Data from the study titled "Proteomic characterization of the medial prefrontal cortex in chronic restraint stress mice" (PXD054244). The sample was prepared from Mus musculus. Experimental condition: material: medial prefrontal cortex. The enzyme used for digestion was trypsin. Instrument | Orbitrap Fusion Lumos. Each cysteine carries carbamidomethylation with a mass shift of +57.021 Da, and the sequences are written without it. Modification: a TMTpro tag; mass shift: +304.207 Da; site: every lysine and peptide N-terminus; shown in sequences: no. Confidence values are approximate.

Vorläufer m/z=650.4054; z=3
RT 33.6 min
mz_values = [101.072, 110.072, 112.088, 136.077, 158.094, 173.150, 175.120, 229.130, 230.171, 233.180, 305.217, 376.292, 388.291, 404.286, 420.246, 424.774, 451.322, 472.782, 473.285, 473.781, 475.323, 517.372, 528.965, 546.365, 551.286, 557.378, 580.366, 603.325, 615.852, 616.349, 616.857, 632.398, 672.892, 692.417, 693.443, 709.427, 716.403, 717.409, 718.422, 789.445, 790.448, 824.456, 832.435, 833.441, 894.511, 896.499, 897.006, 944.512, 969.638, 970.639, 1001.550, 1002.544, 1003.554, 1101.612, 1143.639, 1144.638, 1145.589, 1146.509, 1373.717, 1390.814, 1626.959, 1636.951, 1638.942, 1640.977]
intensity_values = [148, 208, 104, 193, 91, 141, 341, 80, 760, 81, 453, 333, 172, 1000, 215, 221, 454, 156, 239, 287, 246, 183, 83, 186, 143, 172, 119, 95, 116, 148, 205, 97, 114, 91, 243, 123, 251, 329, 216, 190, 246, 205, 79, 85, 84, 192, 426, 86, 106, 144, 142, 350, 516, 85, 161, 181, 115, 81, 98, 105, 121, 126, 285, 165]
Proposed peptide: VAAYDKLEK [firm]
Mods: only the fixed ones
Chemical formula: C71[13C]21H152N14[15N]6O24
Cleavages seen: 8 of 8
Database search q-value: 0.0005
Protein's organism: Mus musculus
Measured neutral mass: 1948.194 Da
Peak labels: {"b1": 404.29, "y1": 451.32, "whole tag": 305.22, "a1": 376.29, "b2": 475.32, "y3": 693.44, "b5": 824.46, "Y immonium": 136.08, "b3": 546.37, "b4": 709.43, "y2": 580.37}